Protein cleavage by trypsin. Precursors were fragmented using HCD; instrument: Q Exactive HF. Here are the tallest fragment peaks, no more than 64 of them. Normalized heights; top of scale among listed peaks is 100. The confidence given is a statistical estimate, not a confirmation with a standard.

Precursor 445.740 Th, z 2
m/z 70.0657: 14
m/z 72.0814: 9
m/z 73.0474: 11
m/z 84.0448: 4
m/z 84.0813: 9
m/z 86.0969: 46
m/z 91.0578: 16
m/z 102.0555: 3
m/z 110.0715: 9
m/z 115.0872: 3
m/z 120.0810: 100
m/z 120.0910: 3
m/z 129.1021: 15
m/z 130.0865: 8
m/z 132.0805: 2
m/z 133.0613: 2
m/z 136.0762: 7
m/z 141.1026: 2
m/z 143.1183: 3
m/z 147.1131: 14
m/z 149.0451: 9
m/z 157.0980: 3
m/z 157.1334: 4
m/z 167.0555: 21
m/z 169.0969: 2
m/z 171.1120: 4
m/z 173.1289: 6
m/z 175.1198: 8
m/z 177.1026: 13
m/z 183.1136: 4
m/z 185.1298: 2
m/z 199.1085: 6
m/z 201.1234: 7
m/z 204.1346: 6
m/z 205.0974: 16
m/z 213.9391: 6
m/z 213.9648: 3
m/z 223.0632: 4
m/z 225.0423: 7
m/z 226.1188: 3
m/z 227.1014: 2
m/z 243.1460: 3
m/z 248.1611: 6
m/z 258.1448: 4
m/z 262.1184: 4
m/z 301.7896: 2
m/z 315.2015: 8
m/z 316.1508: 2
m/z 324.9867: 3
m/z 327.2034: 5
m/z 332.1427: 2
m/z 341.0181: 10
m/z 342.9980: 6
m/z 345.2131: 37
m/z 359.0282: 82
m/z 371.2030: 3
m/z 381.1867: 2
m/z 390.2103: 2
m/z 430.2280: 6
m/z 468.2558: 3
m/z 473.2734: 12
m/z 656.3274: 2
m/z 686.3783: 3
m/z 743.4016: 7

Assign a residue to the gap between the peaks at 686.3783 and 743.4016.
The match is glycine (G): gap 57.0233, residue mass 57.0215.

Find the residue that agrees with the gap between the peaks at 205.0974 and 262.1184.
That is a gap of 57.0210, so it matches glycine (G) (residue mass 57.0215).

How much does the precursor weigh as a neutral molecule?
Evaluating 2 × (m/z − 1.00728) gives 889.465 Da.

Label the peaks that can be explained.
* 70.0657 = imm(P)
* 72.0814 = imm(V)
* 84.0813 = imm(K-NH3)
* 120.0810 = imm(F)
* 129.1021 = y1-H2O
* 130.0865 = y1-NH3
* 147.1131 = y1
* 177.1026 = a2
* 205.0974 = b2
* 226.1188 = GAP internal
* 248.1611 = y2
* 262.1184 = b3
* 327.2034 = y3-H2O
* 345.2131 = y3
* 473.2734 = y5
* 686.3783 = y8
* 743.4016 = y9

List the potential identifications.
FGGGVGAPTK
Est. probability: 0.99